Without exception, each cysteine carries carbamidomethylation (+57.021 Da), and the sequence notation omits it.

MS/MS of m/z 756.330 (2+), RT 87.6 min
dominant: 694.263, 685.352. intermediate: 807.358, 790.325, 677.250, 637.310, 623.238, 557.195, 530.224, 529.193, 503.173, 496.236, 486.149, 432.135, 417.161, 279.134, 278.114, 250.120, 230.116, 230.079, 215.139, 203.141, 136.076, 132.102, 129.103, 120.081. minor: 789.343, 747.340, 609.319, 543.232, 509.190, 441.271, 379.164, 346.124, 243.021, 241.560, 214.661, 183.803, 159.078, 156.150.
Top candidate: NYTDEAIASDNDAI 0.99
Molecular formula: C62H94N16O28 | Intensity explained: 39% | From protein: Proteasome subunit alpha type (psma8, Q6P0I2) | Taxon: Danio rerio
Peak labels:
132.102: y1
136.076: immonium Y
203.141: y2
250.120: a2
278.114: b2
346.124: internal-TDE
379.164: b3
509.190: internal-YTDE
623.238: b5
677.250: b6-NH3
694.263: b6
747.340: parent-H2O 2+
789.343: b7-H2O
790.325: b7-NH3
807.358: b7

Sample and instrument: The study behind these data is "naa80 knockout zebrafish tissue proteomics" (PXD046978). Organism: Danio rerio. The sample: material: gut; genotype: wild type. Proteins were cut into peptides with trypsin. Acquisition details: instrument Orbitrap Exploris 480, fragmentation HCD.